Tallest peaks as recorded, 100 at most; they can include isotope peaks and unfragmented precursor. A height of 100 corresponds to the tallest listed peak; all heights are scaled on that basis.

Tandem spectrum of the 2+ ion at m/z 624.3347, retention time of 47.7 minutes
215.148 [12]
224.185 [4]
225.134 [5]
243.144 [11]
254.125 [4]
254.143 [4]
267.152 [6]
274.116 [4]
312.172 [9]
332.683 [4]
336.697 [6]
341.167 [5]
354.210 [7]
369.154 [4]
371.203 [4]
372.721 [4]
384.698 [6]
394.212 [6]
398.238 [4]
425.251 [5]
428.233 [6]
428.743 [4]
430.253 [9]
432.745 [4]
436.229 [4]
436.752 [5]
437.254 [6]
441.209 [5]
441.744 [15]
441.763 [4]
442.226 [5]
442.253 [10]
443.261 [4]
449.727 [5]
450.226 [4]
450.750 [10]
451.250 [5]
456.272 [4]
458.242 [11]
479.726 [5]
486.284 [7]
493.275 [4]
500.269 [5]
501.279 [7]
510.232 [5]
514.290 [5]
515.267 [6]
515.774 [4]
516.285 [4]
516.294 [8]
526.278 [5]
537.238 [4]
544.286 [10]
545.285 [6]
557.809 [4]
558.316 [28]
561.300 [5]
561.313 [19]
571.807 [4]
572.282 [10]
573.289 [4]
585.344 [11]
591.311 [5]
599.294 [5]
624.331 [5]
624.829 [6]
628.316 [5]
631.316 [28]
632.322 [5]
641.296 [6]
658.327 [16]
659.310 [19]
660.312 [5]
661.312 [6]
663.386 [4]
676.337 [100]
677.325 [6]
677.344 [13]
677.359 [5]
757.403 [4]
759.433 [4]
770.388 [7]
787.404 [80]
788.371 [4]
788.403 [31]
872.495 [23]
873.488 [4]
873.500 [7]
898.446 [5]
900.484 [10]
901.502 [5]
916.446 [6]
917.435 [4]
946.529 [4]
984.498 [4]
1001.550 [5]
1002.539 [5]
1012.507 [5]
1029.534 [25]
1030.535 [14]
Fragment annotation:
mz,ion
946.529,y8
458.242,b4
572.282,b5 +N
659.310,b6 +S
787.404,b7 +K
394.212,b7^2
900.484,b8 +I
450.750,b8^2
1029.534,b9 +E
515.267,b9^2
571.807,b10^2 +I
514.290,y9-18^2
557.809,y10-18^2
558.316,y10-17^2
441.209,b4-17
641.296,b6-18
770.388,b7-17
441.744,b8-18^2
442.226,b8-17^2
1012.507,b9-17
544.286,a5
631.316,a6
872.495,a8
624.331,precursor^2
443.261,internal NSKI
451.250,b8^2 isotope
545.285,a5 isotope
573.289,b5 isotope
624.829,precursor^2 isotope
632.322,a6 isotope
660.312,b6 isotope
788.403,b7 isotope
873.500,a8 isotope
1030.535,b9 isotope
Ranking:
  DSVRNSKIEIS, probability 99%
Elemental formula: C51H90N16O20
Calculated monoisotopic mass: 1246.6517 Da
Matched intensity: 47%
Measured neutral mass: 1246.655 Da
Termini: one end was not made by the enzyme

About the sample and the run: Recorded for this sample: organism: adeno-associated virus (recombinant vector); strain: AAV serotype 5; material: purified recombinant AAV vector preparation. The protease here was Asp-N. The data come from timsTOF fleX MALDI-2.